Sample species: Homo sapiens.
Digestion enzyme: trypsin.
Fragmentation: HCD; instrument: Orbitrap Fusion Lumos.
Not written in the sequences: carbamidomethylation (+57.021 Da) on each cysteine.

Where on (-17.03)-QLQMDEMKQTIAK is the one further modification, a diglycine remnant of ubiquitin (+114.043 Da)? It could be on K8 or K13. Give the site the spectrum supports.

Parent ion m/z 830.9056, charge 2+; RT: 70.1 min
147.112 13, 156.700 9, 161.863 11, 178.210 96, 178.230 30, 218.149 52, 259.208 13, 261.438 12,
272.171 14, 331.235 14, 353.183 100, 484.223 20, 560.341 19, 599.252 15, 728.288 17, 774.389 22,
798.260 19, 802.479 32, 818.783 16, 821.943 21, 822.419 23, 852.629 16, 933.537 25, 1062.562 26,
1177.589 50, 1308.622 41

The modification is located at K8, i.e. (-17.03)-QLQMDEMK(+114.04)QTIAK. A modification at K8 accounts for y2+ at 218.149, y3+ at 331.235 and y5+ at 560.341, whereas one at K13 does not.

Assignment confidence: very strong, 99%
Labelled peaks: [(353.183, "b3+"), (218.149, "y2+"), (1177.589, "y9+"), (1308.622, "y10+"), (802.479, "y6+"), (1062.562, "y8+"), (484.223, "b4+"), (560.341, "y5+"), (728.288, "b6+"), (599.252, "b5+"), (331.235, "y3+"), (147.112, "y1+")]